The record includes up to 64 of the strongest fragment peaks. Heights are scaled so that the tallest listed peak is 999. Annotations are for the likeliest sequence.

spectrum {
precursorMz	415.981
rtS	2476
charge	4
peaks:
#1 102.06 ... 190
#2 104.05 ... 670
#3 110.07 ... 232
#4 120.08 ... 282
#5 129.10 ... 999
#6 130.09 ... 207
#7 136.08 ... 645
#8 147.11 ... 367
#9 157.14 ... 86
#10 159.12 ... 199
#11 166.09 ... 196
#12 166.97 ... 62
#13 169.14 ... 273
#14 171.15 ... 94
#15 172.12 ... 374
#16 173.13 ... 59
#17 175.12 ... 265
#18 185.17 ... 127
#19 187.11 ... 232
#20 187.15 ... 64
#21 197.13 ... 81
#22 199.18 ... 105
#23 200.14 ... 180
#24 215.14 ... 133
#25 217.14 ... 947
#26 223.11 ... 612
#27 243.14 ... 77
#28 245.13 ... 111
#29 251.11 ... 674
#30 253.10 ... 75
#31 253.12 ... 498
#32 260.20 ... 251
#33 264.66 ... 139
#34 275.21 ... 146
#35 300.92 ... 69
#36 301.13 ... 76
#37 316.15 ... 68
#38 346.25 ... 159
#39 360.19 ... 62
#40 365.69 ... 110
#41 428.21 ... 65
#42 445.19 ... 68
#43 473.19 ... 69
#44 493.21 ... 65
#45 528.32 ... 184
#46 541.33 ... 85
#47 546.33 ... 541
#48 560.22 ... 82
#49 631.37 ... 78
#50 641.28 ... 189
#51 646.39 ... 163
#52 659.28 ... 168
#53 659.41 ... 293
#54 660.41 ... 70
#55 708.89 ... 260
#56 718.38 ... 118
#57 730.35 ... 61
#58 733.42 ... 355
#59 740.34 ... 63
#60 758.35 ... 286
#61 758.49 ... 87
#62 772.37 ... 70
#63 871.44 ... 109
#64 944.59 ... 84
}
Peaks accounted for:
147.11: y1 +K
275.21: y2 +K
346.25: y3 +A
546.33: y5 +EA
659.41: y6 +I
758.49: y7 +V
944.59: y9 +SV
541.33: y10²⁺ +H
708.89: y13²⁺ +GDY
245.13: b2 +ML
129.10: y1-H2O
130.09: y1-NH3
528.32: y5-H2O
264.66: y5-H2O²⁺
217.14: a2
102.06: Imm-E
104.05: Imm-M
110.07: Imm-H
136.08: Imm-Y
Leading candidate: MLGDYHSVVIEAAKK
Est. probability: 99%
Modifications: none | Chemical formula: C74H121N19O22S | Monoisotopic mass: 1659.8654 Da | Intensity explained: 46% | Cleavages seen: 9 of 14 | Source protein: Arginine--tRNA ligase (argS, A0A2X0RJB0) | Precursor neutral mass: 1659.895 Da | Residues the ladder does not order: M1-L2, G3-Y5, S7-V8, E11-A12

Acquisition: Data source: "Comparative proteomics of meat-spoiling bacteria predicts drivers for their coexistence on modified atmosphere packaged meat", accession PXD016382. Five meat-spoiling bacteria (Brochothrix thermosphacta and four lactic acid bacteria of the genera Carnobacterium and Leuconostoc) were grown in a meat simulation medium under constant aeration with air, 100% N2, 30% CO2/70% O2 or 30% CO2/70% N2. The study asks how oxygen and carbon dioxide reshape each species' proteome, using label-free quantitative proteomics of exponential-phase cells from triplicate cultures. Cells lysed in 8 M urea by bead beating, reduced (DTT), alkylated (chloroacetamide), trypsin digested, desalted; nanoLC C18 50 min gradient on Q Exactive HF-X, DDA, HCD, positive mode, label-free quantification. The sample: material: bacterial cells; medium: meat simulation medium; time: exponential growth phase. The proteins had been digested by trypsin. The mass spectrometer used was Q Exactive HF-X, with HCD as the fragmentation method.